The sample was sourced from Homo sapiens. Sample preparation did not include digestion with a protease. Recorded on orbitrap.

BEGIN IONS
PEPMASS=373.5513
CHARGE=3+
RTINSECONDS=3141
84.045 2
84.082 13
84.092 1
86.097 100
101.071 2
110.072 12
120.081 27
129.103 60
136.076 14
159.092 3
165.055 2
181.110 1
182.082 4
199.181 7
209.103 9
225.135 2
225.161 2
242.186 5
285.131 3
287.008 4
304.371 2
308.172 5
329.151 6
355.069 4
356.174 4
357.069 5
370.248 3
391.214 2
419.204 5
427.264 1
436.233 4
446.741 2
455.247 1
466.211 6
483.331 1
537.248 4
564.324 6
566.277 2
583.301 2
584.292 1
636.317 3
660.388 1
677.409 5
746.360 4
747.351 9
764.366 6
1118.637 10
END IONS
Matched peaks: 84.045: immonium Q-NH3; 84.082: immonium K-NH3; 86.097: immonium L/I; 101.071: immonium Q; 110.072: immonium H; 120.081: immonium F; 136.076: immonium Y; 181.110: internal AH-CO; 182.082: y1; 199.181: a2; 209.103: internal AH; 242.186: internal LK; 308.172: internal VAH; 329.151: y2; 356.174: internal AHF; 370.248: internal LKQ; 436.233: internal QVAH; 446.741: y7(2+); 466.211: y3; 483.331: b4; 537.248: y4; 636.317: y5; 747.351: y6-NH3; 1118.637: parent
Suggested sequence: ILKQVAHFY
Reliability: 99%
Calculated monoisotopic mass: 1117.6284 Da | Precursor mass error: +3.3 ppm | Explained intensity: 67% | Cleavages seen: 6 of 8 | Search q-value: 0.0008 | Protein match: Cytoplasmic dynein 2 heavy chain 1 (DYNC2H1, Q8NCM8) | Measured neutral mass: 1117.632 Da